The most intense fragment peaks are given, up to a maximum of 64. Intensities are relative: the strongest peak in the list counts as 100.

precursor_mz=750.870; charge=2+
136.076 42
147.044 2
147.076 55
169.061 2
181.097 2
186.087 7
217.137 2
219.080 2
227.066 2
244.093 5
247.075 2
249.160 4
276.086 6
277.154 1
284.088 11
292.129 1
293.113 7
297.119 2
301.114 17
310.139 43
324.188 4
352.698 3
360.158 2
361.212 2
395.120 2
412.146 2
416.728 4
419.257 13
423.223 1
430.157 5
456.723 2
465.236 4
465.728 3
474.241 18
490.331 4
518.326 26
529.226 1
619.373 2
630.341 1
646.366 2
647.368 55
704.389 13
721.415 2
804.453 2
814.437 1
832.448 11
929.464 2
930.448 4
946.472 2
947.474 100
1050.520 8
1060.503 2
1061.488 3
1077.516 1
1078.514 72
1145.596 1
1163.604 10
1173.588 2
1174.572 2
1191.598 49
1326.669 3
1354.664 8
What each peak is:
147.076 → y1 +Q
310.139 → y2 +Y
423.223 → y3 +L
419.257 → b1 +[TMTpro]-N
518.326 → b2 +V
647.368 → b3 +E
704.389 → b4 +G
832.448 → b5 +Q
947.474 → b6 +D
1078.514 → b7 +M
1191.598 → b8 +L
1354.664 → b9 +Y
292.129 → y2-H2O
293.113 → y2-NH3
630.341 → b3-NH3
814.437 → b5-H2O
929.464 → b6-H2O
930.448 → b6-NH3
1060.503 → b7-H2O
1061.488 → b7-NH3
1173.588 → b8-H2O
1174.572 → b8-NH3
490.331 → a2
619.373 → a3
804.453 → a5
1050.520 → a7
1163.604 → a8
1326.669 → a9
186.087 → GQ internal
219.080 → DM-CO internal
244.093 → QD internal
247.075 → DM internal
249.160 → LY-CO internal
277.154 → LY internal
301.114 → GQD internal
360.158 → DML internal
430.157 → EGQD internal
136.076 → immonium Y
Best match: [TMTpro]-NVEGQDMLYQ (prob. 0.99)
Monoisotopic mass: 1499.7251 Da
Matched intensity: 88%
Precursor neutral mass: 1499.725 Da
Order not fixed by the main ion series: none

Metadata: This one is from Mus musculus. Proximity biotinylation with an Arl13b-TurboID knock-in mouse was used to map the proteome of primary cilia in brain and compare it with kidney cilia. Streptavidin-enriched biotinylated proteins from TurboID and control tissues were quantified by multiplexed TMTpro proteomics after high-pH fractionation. The sample: extract: streptavidin-enriched biotinylated proteins; fraction: fraction 1. Proteolytic enzyme: trypsin. The spectra were recorded with HCD fragmentation.